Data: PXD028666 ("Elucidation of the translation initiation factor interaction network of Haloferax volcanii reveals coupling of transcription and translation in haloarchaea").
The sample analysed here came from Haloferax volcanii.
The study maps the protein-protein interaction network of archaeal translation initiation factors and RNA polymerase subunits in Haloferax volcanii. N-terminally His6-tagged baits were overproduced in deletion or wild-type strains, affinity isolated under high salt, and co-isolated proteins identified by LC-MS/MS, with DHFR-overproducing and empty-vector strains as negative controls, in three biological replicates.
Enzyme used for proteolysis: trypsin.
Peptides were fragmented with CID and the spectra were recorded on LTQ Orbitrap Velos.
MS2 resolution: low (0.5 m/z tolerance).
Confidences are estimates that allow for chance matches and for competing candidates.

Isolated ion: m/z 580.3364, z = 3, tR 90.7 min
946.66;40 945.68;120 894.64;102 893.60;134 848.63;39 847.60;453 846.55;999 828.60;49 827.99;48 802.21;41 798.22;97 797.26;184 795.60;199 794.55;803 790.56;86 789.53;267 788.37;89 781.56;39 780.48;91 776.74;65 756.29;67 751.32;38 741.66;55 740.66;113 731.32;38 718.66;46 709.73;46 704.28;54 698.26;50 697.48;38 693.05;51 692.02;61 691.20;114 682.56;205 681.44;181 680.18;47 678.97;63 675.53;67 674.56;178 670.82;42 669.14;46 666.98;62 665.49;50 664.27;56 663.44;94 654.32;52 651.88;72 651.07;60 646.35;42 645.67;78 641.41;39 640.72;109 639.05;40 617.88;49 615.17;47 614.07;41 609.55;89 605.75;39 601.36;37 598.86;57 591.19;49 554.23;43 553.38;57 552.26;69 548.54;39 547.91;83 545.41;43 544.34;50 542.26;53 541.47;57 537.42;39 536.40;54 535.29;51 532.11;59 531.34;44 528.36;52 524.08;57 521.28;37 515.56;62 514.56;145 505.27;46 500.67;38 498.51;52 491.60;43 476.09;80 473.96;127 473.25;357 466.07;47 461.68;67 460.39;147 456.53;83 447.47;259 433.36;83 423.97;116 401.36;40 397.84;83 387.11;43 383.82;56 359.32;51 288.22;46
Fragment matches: [(359.32, "y3 +VLK"), (460.39, "y4 +T"), (674.56, "y6 +DV"), (789.53, "y7 +D"), (846.55, "y8 +G"), (423.97, "y8²⁺"), (945.68, "y9 +V"), (473.25, "y9²⁺"), (681.44, "b7"), (794.55, "b8 +L"), (397.84, "b8²⁺"), (893.60, "b9 +V"), (447.47, "b9²⁺"), (476.09, "b10²⁺ +G"), (640.72, "b13²⁺ +DDV"), (691.20, "b14²⁺ +T"), (740.66, "b15²⁺ +V"), (797.26, "b16²⁺ +L"), (541.47, "y5-H2O"), (663.44, "b7-H2O"), (675.53, "y6 iso1"), (790.56, "y7 iso1"), (795.60, "b8 iso1"), (847.60, "y8 iso1"), (946.66, "y9 iso1")]
Leading candidate: LDGPKAVLVGDDVTVLK
How sure: 99%
Order not fixed by the main ion series: L1-V7, D12-V13